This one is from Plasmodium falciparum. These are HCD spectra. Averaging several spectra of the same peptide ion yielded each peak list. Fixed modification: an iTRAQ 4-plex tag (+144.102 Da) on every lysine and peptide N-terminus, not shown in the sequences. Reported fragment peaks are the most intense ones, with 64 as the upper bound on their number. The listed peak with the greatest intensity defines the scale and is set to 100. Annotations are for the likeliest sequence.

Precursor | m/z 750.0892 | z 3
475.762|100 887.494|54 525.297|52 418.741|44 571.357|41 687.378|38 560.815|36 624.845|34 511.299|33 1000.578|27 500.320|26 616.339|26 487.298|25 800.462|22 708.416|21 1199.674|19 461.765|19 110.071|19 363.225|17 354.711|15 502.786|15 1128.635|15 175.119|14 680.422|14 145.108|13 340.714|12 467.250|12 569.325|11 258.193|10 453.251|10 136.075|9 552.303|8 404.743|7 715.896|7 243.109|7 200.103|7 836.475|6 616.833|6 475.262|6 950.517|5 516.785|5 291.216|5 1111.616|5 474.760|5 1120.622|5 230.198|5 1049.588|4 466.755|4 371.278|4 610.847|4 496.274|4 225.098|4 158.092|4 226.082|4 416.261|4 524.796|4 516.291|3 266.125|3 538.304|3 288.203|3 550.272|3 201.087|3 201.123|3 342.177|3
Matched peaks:
| m/z | ion |
|---|---|
| 110.071 | immonium H |
| 145.108 | whole tag |
| 158.092 | y1-NH3 |
| 175.119 | y1 |
| 200.103 | int AQ |
| 201.087 | int EA |
| 201.123 | int LS |
| 230.198 | a1 |
| 243.109 | int QN |
| 258.193 | b1 |
| 266.125 | int HQ |
| 288.203 | y2 |
| 342.177 | int QNV |
| 354.711 | b5^2+ |
| 371.278 | b2 |
| 416.261 | y3 |
| 418.741 | b6^2+ |
| 466.755 | b7-H2O^2+ |
| 467.250 | b7-NH3^2+ |
| 475.762 | b7^2+ |
| 487.298 | y4 |
| 500.320 | b3 |
| 516.291 | b8-H2O^2+ |
| 516.785 | b8-NH3^2+ |
| 525.297 | b8^2+ |
| 552.303 | b9-NH3^2+ |
| 560.815 | b9^2+ |
| 571.357 | b4 |
| 616.339 | y5 |
| 624.845 | b10^2+ |
| 680.422 | a5 |
| 687.378 | y6 |
| 708.416 | b5 |
| 715.896 | b12-H2O^2+ |
| 800.462 | y7 |
| 836.475 | b6 |
| 887.494 | y8 |
| 950.517 | b7 |
| 1000.578 | y9 |
| 1049.588 | b8 |
| 1111.616 | y10-NH3 |
| 1120.622 | b9 |
| 1128.635 | y10 |
| 1199.674 | y11 |
Putative IDs:
  ILEAHQNVAQLSLAEAQLR (confidence 99%)
PTMs: only the fixed ones
Molecular formula: C95[13C]3H166N29[15N]O30
Calculated monoisotopic mass: 2247.2457 Da
Cleavages seen: 18 of 18
Residues the ladder does not order: none